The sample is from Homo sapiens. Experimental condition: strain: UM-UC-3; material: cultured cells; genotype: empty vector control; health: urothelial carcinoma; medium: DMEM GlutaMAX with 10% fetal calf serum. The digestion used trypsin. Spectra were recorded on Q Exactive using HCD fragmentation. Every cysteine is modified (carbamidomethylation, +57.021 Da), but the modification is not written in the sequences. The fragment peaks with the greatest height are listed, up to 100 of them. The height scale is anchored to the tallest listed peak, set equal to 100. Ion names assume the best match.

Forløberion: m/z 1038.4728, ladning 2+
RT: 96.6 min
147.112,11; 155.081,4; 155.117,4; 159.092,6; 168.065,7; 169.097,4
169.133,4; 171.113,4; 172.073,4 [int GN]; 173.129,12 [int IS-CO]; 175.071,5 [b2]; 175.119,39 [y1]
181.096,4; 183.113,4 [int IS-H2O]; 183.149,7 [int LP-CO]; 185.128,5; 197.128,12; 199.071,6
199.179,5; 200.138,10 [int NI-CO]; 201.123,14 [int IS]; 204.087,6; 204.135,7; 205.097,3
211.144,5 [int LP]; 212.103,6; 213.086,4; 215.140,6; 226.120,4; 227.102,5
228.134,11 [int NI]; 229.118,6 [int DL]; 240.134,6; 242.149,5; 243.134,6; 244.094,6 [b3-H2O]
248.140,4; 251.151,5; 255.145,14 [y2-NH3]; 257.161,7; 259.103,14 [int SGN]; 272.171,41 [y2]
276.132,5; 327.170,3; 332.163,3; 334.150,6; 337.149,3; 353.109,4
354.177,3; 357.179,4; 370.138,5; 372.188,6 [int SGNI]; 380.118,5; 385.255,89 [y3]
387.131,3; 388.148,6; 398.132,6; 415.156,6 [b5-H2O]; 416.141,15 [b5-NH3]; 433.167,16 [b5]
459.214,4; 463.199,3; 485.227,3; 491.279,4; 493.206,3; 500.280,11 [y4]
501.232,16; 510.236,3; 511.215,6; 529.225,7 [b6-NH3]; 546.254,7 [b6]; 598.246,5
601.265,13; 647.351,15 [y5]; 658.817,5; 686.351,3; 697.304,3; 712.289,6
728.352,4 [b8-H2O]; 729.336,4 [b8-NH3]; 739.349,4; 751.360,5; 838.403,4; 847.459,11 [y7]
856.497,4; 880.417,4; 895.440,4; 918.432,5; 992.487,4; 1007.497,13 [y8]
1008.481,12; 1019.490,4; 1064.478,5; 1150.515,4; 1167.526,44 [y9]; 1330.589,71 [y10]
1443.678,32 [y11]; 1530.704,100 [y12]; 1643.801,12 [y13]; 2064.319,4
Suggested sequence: SSSGNISLYCCSIFDLPR
Match confidence: fairly high
Not ruled out: none
Intensity explained: 65%
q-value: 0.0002
Protein match: Thiopurine S-methyltransferase (TPMT, P51580)
Position in protein: 123-140
Organism: Homo sapiens
Order not shown by the fragments: S3-N5, S12-I13